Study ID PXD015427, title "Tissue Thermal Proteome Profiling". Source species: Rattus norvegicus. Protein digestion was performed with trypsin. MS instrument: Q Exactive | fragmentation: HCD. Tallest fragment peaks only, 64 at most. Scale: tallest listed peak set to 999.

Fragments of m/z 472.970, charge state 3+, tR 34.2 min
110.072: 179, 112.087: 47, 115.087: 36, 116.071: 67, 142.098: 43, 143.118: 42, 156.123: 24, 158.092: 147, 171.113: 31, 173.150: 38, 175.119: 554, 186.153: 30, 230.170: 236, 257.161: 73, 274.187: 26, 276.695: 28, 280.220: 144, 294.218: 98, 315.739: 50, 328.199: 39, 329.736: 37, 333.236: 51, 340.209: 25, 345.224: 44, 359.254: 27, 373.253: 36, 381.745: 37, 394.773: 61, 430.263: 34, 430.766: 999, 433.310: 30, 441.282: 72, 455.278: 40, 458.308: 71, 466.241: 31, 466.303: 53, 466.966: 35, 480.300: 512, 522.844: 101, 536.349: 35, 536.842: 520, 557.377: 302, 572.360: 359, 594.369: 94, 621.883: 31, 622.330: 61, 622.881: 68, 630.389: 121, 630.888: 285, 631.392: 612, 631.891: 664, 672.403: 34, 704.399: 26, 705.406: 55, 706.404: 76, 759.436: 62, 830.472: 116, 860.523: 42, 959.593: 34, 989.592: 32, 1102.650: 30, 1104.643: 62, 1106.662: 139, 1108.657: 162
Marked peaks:
mz,ion
175.119,y1 +R
274.187,y2 +V
345.224,y3 +A
458.308,y4 +L
557.377,y5 +V
672.403,y6 +D
759.436,y7 +S
830.472,y8 +A
294.218,b1 2+ +(tmt)-K(tmt)
329.736,b2 2+ +A
373.253,b3 2+ +S
860.523,b4 +D
430.766,b4 2+
959.593,b5 +V
480.300,b5 2+
536.842,b6 2+ +L
572.360,b7 2+ +A
158.092,y1-NH3
257.161,y2-NH3
328.199,y3-NH3
441.282,y4-NH3
466.966,parent-H2O 3+
143.118,internal-AV-CO
171.113,internal-AV
112.087,imm. R-NH3
230.170,whole tag
Putative peptide: (tmt)-K(tmt)ASDVLAVR
Reliability: very strong, 99%
Molecular formula: C57[13C]8H115N15[15N]2O17; Calculated monoisotopic mass: 1415.8866 Da; Share of listed intensity explained: 55%; Protein match: Pyruvate kinase PKLR (Pklr, P12928); Species: Rattus norvegicus; Stretches of unproven order: none